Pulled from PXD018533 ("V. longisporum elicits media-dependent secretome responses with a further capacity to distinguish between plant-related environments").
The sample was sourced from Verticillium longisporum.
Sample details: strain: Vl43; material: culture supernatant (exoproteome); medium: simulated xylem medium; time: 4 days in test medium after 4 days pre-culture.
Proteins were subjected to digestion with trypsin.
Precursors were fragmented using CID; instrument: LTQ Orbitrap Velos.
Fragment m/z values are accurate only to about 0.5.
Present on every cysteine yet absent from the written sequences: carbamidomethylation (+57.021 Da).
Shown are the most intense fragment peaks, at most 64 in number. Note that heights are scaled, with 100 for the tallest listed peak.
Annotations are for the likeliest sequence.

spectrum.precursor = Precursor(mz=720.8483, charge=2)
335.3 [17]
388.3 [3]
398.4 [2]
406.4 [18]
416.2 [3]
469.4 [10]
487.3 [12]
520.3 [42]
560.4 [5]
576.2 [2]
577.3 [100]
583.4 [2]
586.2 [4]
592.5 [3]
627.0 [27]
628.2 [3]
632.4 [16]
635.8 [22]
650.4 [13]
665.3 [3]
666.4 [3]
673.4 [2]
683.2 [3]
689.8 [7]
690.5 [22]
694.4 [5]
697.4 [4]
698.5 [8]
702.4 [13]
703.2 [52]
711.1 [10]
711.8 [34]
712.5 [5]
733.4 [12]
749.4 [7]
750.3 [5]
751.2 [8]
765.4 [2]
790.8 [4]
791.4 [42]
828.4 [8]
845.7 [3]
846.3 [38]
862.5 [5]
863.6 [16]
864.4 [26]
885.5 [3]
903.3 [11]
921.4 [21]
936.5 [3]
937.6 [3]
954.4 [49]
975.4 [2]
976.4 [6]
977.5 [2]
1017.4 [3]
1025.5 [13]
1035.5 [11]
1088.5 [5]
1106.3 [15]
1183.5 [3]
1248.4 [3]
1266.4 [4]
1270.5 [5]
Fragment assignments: 335.3 y2 +CR; 406.4 y3 +A; 520.3 y4 +N; 577.3 y5 +G; 690.5 y6 +I; 791.4 y7 +T; 954.4 y8 +Y; 1025.5 y9 +A; 1183.5 y11 +GT; 592.5 y11++; 1270.5 y12 +S; 635.8 y12++; 416.2 b5; 487.3 b6 +A; 650.4 b7 +Y; 751.2 b8 +T; 864.4 b9 +I; 921.4 b10 +G; 1035.5 b11 +N; 1106.3 b12 +A; 673.4 y6-NH3; 936.5 y8-H2O; 627.0 y12-H2O++; 398.4 b5-H2O; 469.4 b6-H2O; 632.4 b7-H2O; 733.4 b8-H2O; 903.3 b10-H2O; 1088.5 b12-H2O; 711.8 p-H2O++
Interpretation: AVSGTAYTIGNACR (prob. 0.99)
PTMs: only the fixed ones; Monoisotopic mass: 1439.6827 Da; Mass error: -0.5 ppm; Matched intensity: 70%; Cleavages seen: 10 of 13; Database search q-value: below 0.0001